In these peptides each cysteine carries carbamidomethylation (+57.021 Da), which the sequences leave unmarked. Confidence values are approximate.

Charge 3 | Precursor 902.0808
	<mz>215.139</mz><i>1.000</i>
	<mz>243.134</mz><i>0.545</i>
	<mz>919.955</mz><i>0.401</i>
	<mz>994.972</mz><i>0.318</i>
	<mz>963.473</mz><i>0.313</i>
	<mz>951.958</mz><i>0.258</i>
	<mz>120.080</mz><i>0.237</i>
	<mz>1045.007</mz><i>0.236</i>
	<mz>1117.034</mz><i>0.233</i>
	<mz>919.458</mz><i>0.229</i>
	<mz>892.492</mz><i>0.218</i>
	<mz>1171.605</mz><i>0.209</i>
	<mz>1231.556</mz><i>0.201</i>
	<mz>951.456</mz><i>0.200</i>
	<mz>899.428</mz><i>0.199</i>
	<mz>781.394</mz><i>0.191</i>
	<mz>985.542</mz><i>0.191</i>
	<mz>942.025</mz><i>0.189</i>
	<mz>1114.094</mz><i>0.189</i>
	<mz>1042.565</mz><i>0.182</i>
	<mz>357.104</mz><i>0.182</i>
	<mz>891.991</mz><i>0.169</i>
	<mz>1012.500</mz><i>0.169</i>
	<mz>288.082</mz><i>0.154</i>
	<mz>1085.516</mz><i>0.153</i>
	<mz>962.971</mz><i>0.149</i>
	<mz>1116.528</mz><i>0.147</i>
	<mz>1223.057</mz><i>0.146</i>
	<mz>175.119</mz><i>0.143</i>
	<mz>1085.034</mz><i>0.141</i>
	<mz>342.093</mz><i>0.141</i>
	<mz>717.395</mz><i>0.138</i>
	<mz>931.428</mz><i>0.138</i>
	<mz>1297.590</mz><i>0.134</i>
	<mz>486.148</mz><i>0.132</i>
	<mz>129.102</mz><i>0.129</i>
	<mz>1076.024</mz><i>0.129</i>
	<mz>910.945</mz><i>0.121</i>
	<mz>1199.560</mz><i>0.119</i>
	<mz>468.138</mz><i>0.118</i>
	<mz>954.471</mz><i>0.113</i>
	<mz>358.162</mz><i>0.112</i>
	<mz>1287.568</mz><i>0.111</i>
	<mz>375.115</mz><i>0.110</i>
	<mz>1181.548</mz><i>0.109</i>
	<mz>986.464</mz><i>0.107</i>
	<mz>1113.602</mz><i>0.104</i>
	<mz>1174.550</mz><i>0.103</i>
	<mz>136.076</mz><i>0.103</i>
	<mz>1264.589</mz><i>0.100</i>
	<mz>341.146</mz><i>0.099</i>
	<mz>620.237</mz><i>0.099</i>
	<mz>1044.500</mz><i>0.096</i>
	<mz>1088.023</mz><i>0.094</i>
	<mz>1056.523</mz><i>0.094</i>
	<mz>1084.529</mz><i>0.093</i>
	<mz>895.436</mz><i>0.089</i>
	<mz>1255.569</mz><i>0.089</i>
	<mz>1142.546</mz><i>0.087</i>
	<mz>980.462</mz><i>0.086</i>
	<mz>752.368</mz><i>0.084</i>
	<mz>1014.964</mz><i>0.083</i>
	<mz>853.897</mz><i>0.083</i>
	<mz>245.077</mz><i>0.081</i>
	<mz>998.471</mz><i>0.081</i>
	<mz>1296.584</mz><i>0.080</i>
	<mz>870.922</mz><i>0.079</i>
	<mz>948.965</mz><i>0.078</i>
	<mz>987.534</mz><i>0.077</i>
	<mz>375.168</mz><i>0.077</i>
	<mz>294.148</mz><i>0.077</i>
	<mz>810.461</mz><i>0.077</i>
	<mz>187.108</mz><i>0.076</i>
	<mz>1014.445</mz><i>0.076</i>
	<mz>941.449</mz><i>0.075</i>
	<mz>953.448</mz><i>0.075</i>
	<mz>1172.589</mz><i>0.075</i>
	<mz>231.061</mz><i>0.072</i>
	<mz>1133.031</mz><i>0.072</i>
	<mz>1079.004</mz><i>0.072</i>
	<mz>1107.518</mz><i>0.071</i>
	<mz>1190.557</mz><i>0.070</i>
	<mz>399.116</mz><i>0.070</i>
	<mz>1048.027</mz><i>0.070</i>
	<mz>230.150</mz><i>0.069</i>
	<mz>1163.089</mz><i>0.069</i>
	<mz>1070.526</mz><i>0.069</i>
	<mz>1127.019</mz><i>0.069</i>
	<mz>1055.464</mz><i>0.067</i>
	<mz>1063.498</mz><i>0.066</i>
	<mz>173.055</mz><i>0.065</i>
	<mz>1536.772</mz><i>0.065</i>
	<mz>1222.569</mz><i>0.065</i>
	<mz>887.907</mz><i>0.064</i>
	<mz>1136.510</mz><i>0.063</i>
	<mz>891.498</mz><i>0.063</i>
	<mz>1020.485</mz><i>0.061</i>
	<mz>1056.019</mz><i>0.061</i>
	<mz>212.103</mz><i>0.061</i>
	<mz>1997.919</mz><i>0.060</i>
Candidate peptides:
  IEDDGSVSPVSDISTLGVNPNYLM[Oxidation]K + a calcium ion in place of two protons (+37.947 Da) (site open) (prob. 0.40)
Measured neutral mass: 2703.221 Da
Assigned peaks: 294.148 [y2 +M[Oxidation]K], 781.394 [y6], 895.436 [y7 +N], 951.456 [y17 2+], 994.972 [y18 2+ +S], 1044.500 [y19 2+ +V], 1088.023 [y20 2+ +S], 1116.528 [y21 2+ +G], 1231.556 [y23 2+ +DD], 243.134 [b2 +IE], 358.162 [b3 +D], 129.102 [y1-H2O], 230.150 [y2-CH4SO], 717.395 [y6-CH4SO], 987.534 [y9-CH4SO], 919.458 [y17-CH4SO 2+], 962.971 [y18-CH4SO 2+], 986.464 [y18-NH3 2+], 1012.500 [y19-CH4SO 2+], 1056.019 [y20-CH4SO 2+], 1084.529 [y21-CH4SO 2+], 1107.518 [y21-H2O 2+], 1199.560 [y23-CH4SO 2+], 1223.057 [y23-NH3 2+], 1287.568 [y24-NH3 2+], 215.139 [a2], 288.082 [internal-DDG], 375.115 [internal-DDGS], 375.168 [internal-PNY], 136.076 [Y immonium], 919.955 [y17-CH4SO 2+ isotope], 951.958 [y17 2+ isotope], 963.473 [y18-CH4SO 2+ isotope], 1045.007 [y19 2+ isotope], 1056.523 [y20-CH4SO 2+ isotope], 1085.034 [y21-CH4SO 2+ isotope], 1117.034 [y21 2+ isotope]

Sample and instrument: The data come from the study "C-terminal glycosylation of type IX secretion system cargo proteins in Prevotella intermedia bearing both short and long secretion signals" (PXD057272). organism=Prevotella intermedia ATCC 25611 = DSM 20706. Peptides were generated by digestion with trypsin. These spectra were measured on Orbitrap Fusion Lumos.